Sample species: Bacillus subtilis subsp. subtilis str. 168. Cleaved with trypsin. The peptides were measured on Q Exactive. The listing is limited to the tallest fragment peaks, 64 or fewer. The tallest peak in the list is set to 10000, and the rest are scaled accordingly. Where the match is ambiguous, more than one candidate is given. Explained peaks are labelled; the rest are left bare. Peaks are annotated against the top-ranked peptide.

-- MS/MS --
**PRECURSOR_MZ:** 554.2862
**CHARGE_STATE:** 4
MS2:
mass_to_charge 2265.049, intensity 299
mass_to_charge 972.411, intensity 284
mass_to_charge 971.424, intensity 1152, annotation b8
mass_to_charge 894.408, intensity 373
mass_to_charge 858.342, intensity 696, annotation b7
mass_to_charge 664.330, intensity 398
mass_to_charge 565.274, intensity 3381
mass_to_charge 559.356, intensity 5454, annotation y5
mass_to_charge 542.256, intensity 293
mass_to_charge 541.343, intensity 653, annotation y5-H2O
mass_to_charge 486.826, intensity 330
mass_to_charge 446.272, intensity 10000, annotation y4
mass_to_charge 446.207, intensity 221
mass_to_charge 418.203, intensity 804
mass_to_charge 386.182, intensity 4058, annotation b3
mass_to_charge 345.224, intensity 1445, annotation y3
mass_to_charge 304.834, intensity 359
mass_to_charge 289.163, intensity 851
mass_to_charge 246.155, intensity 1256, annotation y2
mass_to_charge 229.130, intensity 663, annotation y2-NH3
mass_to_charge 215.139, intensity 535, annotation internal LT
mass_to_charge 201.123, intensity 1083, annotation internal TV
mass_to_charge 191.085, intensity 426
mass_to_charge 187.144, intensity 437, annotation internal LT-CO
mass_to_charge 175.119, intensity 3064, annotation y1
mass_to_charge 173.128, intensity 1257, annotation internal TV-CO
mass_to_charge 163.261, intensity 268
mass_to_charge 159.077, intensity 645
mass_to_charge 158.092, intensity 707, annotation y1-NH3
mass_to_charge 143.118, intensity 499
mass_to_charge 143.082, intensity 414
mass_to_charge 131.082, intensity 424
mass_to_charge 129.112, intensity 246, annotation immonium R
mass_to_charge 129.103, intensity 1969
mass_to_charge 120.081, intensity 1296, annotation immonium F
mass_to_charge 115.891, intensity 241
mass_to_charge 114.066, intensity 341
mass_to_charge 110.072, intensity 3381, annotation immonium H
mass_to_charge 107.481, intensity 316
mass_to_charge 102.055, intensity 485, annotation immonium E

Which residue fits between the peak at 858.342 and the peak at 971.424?
It works out to 113.082, which fits leucine or isoleucine (L/I) (residue mass 113.084).

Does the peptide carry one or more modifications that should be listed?
No modifications to list.

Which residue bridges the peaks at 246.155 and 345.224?
Observed 99.069, residue mass 99.068, matched to valine (V).

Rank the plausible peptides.
TFHPDMEIKVEDNVLTVAR (confident, 99%)

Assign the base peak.
The ion y4 gives the peak at m/z 446.272; it corresponds to the last 4 residues (TVAR), charge 1+.

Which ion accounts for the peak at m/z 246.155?
Peak m/z 246.155 -> y2: the last 2 residues (AR), charge 1+.